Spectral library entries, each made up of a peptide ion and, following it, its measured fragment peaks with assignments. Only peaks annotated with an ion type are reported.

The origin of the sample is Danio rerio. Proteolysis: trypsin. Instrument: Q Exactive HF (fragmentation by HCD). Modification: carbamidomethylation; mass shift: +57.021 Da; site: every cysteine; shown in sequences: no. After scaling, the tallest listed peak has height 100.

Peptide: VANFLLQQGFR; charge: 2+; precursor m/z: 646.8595
748.409, Intensität 100 "y6"
120.081, Intensität 69 "F immonium"
861.494, Intensität 69 "y7"
175.119, Intensität 45 "y1"
635.326, Intensität 42 "y5"
1122.604, Intensität 32 "y9"
285.157, Intensität 29 "b3"
507.269, Intensität 26 "y4"
1008.579, Intensität 23 "y8"
171.113, Intensität 20 "b2"
143.118, Intensität 19 "a2"
375.205, Intensität 18 "int NFL"
379.210, Intensität 13 "y3"
637.855, Intensität 11 "p-H2O²⁺"
333.158, Intensität 11 "int ANF"
432.223, Intensität 11 "b4"
158.093, Intensität 10 "y1-NH3"
Assignment confidence: 99%